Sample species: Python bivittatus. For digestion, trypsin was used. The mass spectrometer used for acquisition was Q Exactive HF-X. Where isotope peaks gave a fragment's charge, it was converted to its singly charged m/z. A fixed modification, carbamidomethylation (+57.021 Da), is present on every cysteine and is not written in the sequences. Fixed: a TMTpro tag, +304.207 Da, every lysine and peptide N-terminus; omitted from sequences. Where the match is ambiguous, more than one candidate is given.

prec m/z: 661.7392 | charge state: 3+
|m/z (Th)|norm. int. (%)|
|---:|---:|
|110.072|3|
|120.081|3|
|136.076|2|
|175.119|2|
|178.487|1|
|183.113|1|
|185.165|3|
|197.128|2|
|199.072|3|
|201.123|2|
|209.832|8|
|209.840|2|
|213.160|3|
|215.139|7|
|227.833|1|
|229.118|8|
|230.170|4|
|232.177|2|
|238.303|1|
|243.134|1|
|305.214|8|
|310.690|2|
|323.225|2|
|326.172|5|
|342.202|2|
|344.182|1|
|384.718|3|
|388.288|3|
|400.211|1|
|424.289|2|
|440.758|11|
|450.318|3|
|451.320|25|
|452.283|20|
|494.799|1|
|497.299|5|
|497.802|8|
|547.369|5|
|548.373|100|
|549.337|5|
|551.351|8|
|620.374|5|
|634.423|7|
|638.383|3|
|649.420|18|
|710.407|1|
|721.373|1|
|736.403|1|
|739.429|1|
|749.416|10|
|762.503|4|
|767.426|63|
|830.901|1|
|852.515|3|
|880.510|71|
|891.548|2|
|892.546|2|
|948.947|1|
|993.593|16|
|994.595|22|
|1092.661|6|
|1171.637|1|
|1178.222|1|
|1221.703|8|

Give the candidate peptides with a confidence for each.
FVSELLVEITPK (high)

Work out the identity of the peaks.
451.320 y1, 548.373 y2, 649.420 y3, 762.503 y4, 891.548 y5, 452.283 b1, 551.351 b2, 638.383 b3, 767.426 b4, 880.510 b5, 993.593 b6, 1092.661 b7, 1221.703 b8, 620.374 b3-H2O, 749.416 b4-H2O, 424.289 a1, 739.429 a4, 852.515 a5, 185.165 int. LV-CO, 197.128 int. IT-H2O, 201.123 int. VE-CO, 213.160 int. LV, 215.139 int. IT, 229.118 int. VE, 243.134 int. EL, 326.172 int. EIT-H2O, 342.202 int. LVE, 344.182 int. EIT, 120.081 Imm-F, 305.214 tag ion, 892.546 y5 iso1

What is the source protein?
Basal cell adhesion molecule (BCAM, A0A9F5IJ88), residues 476 to 487.

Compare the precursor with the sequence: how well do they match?
Error in ppm: +0.4 (calculated m/z 661.7389).

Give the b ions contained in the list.
b1, b2, b3, b4, b5, b6, b7 and b8.

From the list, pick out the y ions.
y1, y2, y3, y4 and y5.